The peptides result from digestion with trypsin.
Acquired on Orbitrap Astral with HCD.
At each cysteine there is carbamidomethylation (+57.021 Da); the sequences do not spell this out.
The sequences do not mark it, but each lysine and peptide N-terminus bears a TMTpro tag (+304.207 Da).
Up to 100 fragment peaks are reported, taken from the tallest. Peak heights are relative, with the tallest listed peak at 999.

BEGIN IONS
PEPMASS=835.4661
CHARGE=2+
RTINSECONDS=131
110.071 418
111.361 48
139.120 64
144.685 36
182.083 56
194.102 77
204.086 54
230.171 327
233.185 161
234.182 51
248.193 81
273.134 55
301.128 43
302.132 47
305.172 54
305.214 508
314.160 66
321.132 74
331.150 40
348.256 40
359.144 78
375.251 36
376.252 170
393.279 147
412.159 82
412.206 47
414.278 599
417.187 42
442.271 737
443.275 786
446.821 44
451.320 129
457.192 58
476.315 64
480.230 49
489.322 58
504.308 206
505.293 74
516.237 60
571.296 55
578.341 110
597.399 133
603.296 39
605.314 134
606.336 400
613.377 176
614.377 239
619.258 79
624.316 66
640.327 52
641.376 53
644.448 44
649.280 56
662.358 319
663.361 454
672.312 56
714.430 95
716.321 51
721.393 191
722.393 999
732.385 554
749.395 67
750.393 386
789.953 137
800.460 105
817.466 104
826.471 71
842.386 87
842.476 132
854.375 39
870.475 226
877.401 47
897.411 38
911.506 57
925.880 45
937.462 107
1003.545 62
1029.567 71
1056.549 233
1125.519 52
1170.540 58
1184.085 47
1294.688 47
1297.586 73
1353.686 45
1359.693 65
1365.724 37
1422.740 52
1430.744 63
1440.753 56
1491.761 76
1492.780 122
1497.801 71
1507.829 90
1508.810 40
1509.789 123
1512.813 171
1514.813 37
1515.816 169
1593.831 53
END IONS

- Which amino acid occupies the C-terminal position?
  K, that is, lysine.

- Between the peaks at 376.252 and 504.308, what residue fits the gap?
  Difference 128.056, in line with glutamine (Q) (residue mass 128.059).

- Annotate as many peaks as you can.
  451.320 [y1 +K], 614.377 [y2 +Y], 800.460 [y3 +W], 1029.567 [y5 +TQ], 1294.688 [y7 +QH], 376.252 [b1 +A], 504.308 [b2 +Q], 641.376 [b3 +H], 870.475 [b5 +TQ], 1056.549 [b6 +W], 911.506 [y4-NH3], 348.256 [a1], 476.315 [a2], 613.377 [a3], 842.476 [a5], 826.471 [precursor-H2O++], 110.071 [immonium H], 305.214 [cleaved tag]

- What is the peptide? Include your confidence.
  AQHTQWYK
Estimated probability: 98%
Next best: none close

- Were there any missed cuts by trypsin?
  No site was missed.

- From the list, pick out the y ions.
  y1, y2, y3, y5 and y7.